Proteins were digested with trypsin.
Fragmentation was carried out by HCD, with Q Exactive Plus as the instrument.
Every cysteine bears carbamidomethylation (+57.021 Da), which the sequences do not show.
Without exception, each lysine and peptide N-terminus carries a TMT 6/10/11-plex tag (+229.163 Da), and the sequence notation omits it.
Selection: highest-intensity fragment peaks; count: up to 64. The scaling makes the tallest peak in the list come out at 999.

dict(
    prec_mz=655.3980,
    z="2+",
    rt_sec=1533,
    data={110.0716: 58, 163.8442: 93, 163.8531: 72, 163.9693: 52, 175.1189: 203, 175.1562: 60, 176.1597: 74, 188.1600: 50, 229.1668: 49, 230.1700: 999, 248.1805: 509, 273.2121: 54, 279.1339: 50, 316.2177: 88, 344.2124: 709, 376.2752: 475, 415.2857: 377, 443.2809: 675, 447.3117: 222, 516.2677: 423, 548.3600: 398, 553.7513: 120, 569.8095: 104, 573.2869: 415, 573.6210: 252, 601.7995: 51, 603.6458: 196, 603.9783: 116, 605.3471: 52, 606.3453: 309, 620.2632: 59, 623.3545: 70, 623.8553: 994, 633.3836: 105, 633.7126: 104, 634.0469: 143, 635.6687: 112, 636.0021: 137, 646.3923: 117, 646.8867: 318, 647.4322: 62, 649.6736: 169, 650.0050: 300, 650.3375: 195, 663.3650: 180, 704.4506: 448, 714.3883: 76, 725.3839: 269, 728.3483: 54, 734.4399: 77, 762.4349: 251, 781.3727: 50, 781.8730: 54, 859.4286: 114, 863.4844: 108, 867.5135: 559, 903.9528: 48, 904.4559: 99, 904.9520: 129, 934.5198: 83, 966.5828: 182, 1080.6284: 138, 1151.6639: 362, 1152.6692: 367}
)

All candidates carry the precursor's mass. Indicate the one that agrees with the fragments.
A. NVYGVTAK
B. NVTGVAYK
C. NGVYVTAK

Choice A, NVYGVTAK. Counting the matched b and y ions gives 14 for A, 6 for B and 10 for C.

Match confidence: high, 99%
Peak identities:
mz,ion
230.1700,whole tag
316.2177,a1
344.2124,b1
376.2752,y1
415.2857,a2
443.2809,b2
447.3117,y2
548.3600,y3
606.3453,b3
646.3923,precursor-H2O++
646.8867,precursor-NH3++
647.4322,y4
663.3650,b4
704.4506,y5
734.4399,a5
762.4349,b5
863.4844,b6
867.5135,y6
934.5198,b7
966.5828,y7